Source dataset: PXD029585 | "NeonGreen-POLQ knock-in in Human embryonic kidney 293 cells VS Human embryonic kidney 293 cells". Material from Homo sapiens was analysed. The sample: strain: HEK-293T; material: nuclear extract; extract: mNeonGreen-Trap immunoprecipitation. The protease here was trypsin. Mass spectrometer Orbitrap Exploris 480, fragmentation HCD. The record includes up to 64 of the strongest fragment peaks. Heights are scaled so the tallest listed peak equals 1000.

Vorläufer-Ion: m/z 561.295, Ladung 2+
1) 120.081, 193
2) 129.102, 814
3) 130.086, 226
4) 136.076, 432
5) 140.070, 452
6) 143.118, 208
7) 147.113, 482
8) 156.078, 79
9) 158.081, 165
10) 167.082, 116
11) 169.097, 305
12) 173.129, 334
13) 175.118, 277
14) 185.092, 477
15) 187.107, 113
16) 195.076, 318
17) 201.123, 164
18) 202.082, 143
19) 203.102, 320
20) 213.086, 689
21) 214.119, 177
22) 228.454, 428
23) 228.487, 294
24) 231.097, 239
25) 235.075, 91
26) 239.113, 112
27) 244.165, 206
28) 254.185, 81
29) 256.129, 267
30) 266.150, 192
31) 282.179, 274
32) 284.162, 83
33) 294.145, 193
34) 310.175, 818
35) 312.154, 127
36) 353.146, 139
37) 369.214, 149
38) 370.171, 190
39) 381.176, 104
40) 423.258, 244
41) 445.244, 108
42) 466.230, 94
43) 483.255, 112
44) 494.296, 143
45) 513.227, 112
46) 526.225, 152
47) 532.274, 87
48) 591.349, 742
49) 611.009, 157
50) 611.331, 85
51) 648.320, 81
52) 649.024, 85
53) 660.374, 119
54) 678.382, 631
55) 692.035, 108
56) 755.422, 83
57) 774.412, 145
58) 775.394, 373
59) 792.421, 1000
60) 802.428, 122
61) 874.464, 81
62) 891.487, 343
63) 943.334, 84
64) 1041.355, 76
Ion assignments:
y1: 147.113
y2: 310.175
y3: 423.258
y4: 494.296
y5: 591.349
y6: 678.382
y7: 792.421
y8: 891.487
b2: 231.097
y1-H2O: 129.102
y1-NH3: 130.086
y6-H2O: 660.374
y7-H2O: 774.412
y7-NH3: 775.394
y8-NH3: 874.464
b2-H2O: 213.086
b3-H2O: 312.154
b5-H2O: 513.227
a2: 203.102
int. SP-H2O: 167.082
int. PA: 169.097
int. TV-CO: 173.129
int. SP: 185.092
int. TV: 201.123
int. NS: 202.082
int. VN: 214.119
int. SPA: 256.129
int. PAI: 282.179
int. SPAI: 369.214
int. NSPA: 370.171
int. PAIY: 445.244
immonium Y: 136.076
Interpretation: ETVNSPAIYK
Confidence in the match: 0.99
Mods: none
Monoisotopic mass: 1120.5764 Da
Share of listed intensity explained: 68%
Bonds covered: 8 of 9
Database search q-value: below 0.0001
Protein: Probable U3 small nucleolar RNA-associated protein 11 (UTP11, Q9Y3A2)
Protein's organism: Homo sapiens
Residues the ladder does not order: E1-T2